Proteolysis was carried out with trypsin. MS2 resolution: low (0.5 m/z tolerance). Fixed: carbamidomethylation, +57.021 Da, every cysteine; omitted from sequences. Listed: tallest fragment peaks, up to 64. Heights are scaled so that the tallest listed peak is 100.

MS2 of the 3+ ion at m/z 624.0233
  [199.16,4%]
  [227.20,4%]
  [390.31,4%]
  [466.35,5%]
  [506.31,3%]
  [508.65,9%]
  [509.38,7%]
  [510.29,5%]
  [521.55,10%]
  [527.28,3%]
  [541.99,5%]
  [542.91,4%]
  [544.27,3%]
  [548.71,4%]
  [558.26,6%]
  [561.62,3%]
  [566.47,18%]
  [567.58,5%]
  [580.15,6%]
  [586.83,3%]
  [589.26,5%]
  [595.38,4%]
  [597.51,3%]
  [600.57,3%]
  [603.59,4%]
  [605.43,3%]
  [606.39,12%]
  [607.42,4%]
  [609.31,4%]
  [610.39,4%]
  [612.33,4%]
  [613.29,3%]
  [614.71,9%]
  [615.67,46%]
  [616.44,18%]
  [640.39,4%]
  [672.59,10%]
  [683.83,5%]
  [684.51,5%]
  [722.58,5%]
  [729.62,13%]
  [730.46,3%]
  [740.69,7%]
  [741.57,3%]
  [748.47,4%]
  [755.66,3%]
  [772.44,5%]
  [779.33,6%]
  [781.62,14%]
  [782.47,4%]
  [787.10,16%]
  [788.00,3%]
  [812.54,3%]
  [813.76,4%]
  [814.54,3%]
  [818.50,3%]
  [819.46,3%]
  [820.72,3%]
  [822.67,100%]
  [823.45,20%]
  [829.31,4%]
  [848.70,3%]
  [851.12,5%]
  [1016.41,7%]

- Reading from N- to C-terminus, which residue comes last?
  R, arginine.

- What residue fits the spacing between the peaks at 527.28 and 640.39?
  Difference 113.11, in line with leucine or isoleucine (L/I) (residue mass 113.08).

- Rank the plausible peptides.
  LIADNLVDPLGIAVHPGR - 0.99

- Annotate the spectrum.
  a2 199.16, b2 227.20, y4 466.35, y10 2+ 508.65, b5 527.28, y11 2+ 566.47, y12 2+ 615.67, b6 640.39, y13 2+ 672.59, y14 2+ 729.62, y15 2+ 787.10, y16 2+ 822.67

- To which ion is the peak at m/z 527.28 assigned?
  The ion at m/z 527.28 is b5, corresponding to the first 5 residues (LIADN), charge 1+.